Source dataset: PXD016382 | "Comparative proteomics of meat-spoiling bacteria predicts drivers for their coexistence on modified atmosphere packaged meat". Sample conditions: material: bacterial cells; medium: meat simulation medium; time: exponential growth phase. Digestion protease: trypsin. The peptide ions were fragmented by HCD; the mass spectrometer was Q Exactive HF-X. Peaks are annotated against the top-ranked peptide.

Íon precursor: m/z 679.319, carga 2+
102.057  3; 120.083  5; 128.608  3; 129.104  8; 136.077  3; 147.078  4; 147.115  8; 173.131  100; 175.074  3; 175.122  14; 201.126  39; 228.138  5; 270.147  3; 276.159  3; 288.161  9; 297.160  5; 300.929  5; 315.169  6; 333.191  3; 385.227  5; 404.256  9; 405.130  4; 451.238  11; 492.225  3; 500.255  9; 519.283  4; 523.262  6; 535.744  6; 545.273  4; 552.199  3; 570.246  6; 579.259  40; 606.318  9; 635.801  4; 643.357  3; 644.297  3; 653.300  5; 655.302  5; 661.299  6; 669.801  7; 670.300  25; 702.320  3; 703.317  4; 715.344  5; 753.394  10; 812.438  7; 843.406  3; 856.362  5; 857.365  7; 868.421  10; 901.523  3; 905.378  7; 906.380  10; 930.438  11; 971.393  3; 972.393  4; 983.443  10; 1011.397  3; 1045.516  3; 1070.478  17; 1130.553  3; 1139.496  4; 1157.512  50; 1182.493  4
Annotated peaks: [(147.12, "y1"), (276.16, "y2"), (404.26, "y3"), (519.28, "y4"), (606.32, "y5"), (753.39, "y6"), (868.42, "y7"), (983.44, "y8"), (492.23, "y8²⁺"), (1070.48, "y9"), (535.74, "y9²⁺"), (1157.51, "y10"), (579.26, "y10²⁺"), (635.80, "y11²⁺"), (201.13, "b2"), (288.16, "b3"), (129.10, "y1-H2O"), (1139.50, "y10-H2O"), (570.25, "y10-H2O²⁺"), (270.15, "b3-H2O"), (173.13, "a2"), (147.08, "internal-SS-CO"), (175.07, "internal-SS"), (405.13, "internal-SSDD"), (102.06, "E immonium"), (120.08, "F immonium")]
Candidates:
1) SLSSDDFSDKEK (confidence 99%)
Mods: none | Molecular formula: C56H88N14O25 | Intensity explained: 63% | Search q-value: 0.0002 | Residues whose order the peaks leave open: none